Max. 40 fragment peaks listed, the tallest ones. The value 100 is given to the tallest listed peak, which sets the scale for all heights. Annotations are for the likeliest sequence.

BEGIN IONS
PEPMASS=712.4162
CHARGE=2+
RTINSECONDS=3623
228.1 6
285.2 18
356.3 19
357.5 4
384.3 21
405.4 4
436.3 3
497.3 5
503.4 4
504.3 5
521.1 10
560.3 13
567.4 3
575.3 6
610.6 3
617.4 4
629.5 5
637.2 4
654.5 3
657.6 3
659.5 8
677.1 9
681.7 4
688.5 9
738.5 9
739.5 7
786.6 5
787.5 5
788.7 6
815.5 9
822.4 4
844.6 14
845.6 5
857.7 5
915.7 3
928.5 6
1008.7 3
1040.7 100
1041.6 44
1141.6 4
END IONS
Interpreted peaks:
228.1: b2
285.2: b3
356.3: a4
384.3: b4
405.4: y3
504.3: y4
521.1: y10 2+
575.3: y5
688.5: y6
844.6: y8
845.6: y8 isotope
1040.7: y10
1041.6: y10 isotope
Assignment: [+57.0215]-LGGVPVGVIAVETR
How sure: 0.75
Alternative assignments: none close
Observed mass: 1422.818 Da

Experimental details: Organism: Drosophila melanogaster. Sample conditions: material: brain (adult neurons); genotype: elavGS-driven polyPR (90-100 repeats) with GSTAP tag; treatment: bait: polyPR; extract: tandem affinity purification (GSTAP). Digestion: trypsin. Acquired on LTQ Orbitrap Velos with CID. Fragment m/z values are accurate only to about 0.5.